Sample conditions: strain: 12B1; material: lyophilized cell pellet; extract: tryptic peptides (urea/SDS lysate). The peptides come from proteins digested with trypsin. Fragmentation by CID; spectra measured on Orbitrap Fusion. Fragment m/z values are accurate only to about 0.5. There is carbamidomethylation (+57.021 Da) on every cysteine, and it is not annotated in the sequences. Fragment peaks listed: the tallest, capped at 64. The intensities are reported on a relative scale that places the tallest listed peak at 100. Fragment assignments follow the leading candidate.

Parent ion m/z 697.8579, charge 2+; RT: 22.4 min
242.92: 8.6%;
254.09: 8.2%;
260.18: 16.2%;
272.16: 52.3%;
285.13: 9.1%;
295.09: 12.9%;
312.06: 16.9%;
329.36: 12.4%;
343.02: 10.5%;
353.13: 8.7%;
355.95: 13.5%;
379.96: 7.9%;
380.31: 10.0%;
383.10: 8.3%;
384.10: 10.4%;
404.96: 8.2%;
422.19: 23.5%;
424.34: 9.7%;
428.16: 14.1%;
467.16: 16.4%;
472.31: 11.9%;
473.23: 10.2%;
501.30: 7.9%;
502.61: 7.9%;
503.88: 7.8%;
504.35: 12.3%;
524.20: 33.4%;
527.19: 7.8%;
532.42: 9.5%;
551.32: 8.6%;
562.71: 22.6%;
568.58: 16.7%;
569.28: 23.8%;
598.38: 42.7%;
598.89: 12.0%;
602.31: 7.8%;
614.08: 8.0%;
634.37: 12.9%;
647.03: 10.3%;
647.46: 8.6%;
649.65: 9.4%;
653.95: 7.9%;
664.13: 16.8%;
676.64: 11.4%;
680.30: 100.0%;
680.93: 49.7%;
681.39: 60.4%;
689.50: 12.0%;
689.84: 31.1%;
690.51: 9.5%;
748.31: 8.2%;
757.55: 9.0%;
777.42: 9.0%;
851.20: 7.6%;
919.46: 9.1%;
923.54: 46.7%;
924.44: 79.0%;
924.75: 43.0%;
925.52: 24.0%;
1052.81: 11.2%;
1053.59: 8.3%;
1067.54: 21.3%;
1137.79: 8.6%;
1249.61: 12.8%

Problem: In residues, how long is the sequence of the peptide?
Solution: Length: 13 residues.

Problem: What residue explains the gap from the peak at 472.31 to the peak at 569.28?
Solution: Observed 96.97, residue mass 97.05, matched to proline (P).

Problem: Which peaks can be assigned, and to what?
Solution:
* 923.54 = y8
* 527.19 = y9 2+
* 272.16 = b3
* 472.31 = b5
* 569.28 = b6
* 924.44 = b9
* 254.09 = b3-H2O
* 551.32 = b6-H2O
* 680.30 = b7-H2O
* 689.84 = p-NH3 2+

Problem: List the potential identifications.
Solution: AEAAEPEEPPVKK, 95%

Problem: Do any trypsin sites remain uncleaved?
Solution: The count is 1, after K12.